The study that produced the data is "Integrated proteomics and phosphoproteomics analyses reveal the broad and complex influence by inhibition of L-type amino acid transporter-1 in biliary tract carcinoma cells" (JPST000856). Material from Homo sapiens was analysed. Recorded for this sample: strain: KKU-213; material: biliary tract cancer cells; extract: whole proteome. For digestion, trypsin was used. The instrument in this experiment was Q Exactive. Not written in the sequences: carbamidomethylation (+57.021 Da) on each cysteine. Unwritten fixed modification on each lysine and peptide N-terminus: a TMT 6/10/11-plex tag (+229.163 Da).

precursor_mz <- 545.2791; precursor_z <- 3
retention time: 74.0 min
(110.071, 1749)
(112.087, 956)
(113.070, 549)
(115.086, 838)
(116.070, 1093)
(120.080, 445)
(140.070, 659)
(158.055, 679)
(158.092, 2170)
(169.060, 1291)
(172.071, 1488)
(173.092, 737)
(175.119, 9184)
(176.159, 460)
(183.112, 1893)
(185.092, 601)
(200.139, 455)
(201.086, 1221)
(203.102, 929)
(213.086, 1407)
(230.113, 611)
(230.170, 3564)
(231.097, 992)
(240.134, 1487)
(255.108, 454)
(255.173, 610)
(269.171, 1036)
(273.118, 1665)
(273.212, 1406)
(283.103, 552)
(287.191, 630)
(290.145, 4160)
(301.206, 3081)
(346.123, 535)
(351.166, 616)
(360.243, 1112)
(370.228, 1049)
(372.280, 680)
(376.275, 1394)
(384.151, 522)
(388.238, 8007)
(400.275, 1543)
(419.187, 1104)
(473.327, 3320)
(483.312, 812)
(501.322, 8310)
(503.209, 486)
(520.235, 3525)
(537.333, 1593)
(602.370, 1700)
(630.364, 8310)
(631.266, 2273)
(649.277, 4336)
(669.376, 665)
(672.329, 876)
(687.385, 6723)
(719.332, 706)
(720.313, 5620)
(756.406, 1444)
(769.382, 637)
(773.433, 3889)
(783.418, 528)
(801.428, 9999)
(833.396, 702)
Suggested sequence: ASLEGNLAETEN(+0.98)R [99%]
Precursor mass error: -0.2 ppm | Backbone bonds with an ion: 12 of 12 | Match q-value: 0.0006 | Protein match: Keratin, type I cytoskeletal 17 (KRT17, Q04695) | Organism: Homo sapiens | Neutral mass: 1632.815 Da | Residues the ladder does not order: none
Identified fragments: R-NH3 immonium 112.087, y1-NH3 158.092, internal GN 172.071, internal AE-CO 173.092, y1 175.119, internal AE 201.086, internal ET-CO 203.102, internal ET-H2O 213.086, whole tag 230.170, internal ET 231.097, y2-NH3 273.118, a1 273.212, y2 290.145, b1 301.206, internal TEN(+0.98) 346.123, a2 360.243, b2-H2O 370.228, b2 388.238, y3 419.187, a3 473.327, b3-H2O 483.312, b3 501.322, y4-NH3 503.209, y4 520.235, a4 602.370, b4 630.364, y5-H2O 631.266, y5 649.277, b5-H2O 669.376, b5 687.385, y6 720.313, a6 773.433, b6-H2O 783.418, b6 801.428, y7 833.396